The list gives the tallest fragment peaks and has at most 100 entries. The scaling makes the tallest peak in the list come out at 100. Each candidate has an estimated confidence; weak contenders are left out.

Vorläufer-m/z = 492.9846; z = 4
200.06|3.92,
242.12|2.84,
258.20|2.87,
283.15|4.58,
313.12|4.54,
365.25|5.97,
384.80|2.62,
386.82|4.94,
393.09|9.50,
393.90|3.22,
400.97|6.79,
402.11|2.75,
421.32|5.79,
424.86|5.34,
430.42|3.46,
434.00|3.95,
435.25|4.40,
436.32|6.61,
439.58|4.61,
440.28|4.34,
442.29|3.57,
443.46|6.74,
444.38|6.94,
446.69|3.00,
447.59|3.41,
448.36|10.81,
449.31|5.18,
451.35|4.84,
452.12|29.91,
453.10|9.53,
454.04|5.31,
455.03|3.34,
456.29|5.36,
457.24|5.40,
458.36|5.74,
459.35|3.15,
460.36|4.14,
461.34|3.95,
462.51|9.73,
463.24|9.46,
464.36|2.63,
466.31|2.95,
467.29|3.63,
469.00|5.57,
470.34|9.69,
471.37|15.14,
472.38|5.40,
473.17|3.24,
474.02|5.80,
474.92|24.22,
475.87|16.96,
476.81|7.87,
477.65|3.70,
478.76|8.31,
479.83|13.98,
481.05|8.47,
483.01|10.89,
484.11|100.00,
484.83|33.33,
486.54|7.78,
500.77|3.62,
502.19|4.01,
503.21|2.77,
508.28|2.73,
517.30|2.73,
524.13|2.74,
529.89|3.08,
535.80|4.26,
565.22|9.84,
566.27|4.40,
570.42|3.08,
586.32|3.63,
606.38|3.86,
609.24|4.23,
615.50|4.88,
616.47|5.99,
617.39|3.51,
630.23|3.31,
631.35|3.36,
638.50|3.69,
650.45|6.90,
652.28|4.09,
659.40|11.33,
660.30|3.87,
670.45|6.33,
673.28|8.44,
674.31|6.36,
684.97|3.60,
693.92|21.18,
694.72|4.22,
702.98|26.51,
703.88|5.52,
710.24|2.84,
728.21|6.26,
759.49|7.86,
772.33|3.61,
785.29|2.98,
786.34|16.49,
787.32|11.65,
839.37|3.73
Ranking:
- GKEDISQNKDDSSLSMSK - near certain
Modifications: none
Elemental formula: C78H133N23O34S
Error: -0.7 ppm
Share of listed intensity explained: 21%
Cleavages seen: 6 of 17
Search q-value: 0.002
Species: Mus musculus
Observed mass: 1967.909 Da
Order not shown by the fragments: G1-S6, Q7-K9, D10-S12, M16-K18
Peak identities:
* 365.25 = y3
* 452.12 = y4
* 453.10 = y4 13C
* 484.83 = y9++
* 565.22 = y5
* 566.27 = y5 13C
* 630.23 = b6
* 652.28 = y6
* 659.40 = b12++
* 693.92 = b13-H2O++
* 702.98 = b13++

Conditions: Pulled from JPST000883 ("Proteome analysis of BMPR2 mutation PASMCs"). Sample source (organism): Mus musculus. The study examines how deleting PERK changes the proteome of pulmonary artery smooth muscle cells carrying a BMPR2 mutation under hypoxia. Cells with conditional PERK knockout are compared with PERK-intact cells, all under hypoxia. The peptides result from digestion with trypsin. The mass spectrometer used for acquisition was Orbitrap Fusion ETD. Fragments were measured at unit resolution, so match them within 0.5 m/z.